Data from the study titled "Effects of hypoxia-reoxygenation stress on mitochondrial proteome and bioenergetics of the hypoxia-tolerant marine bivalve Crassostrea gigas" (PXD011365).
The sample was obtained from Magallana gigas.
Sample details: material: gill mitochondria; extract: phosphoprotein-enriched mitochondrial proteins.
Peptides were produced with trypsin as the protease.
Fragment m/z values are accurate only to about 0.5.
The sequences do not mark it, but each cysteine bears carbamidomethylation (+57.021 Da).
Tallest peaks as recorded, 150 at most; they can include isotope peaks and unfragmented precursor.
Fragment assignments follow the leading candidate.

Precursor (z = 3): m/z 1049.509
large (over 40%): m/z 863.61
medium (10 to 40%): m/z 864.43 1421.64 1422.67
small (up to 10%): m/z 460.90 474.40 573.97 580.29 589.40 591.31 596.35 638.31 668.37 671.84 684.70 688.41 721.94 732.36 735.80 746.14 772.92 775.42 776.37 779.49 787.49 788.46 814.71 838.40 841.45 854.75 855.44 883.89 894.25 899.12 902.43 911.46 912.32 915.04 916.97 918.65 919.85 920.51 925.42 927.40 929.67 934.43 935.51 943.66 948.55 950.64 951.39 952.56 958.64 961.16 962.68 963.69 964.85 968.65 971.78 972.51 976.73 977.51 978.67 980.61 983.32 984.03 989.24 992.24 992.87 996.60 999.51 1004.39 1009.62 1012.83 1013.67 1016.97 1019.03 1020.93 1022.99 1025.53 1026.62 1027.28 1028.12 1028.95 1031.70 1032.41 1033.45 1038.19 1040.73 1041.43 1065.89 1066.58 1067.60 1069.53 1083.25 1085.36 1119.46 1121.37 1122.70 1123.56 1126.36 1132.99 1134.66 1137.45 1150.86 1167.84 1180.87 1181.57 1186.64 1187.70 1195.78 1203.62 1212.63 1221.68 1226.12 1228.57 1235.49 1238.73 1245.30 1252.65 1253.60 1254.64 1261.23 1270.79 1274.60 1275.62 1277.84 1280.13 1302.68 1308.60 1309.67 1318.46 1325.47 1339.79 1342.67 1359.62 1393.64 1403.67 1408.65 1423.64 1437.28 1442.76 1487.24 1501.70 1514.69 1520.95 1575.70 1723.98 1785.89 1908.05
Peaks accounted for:
m/z 863.61: y16++
m/z 1421.64: b12+
m/z 1422.67: b12+ 13C
m/z 775.42: y7+
m/z 1308.60: b11+
m/z 919.85: y17++
m/z 976.73: y18++
m/z 1442.76: y13+
m/z 1270.79: b23-H2O++
m/z 1309.67: b11+ 13C
m/z 776.37: y7+ 13C
Proposed sequence: EIFGPETEYELIPGETPVEQLSVN[+0.9840]GQNR
ID confidence: moderate
Other contenders: EIFGPETEYELIPGETPVEQLSVNGQN[+0.9840]R - very low; EIFGPETEYELIPGETPVEQLSVNGQ[+0.9840]NR - very low
The peaks do not settle the modification site.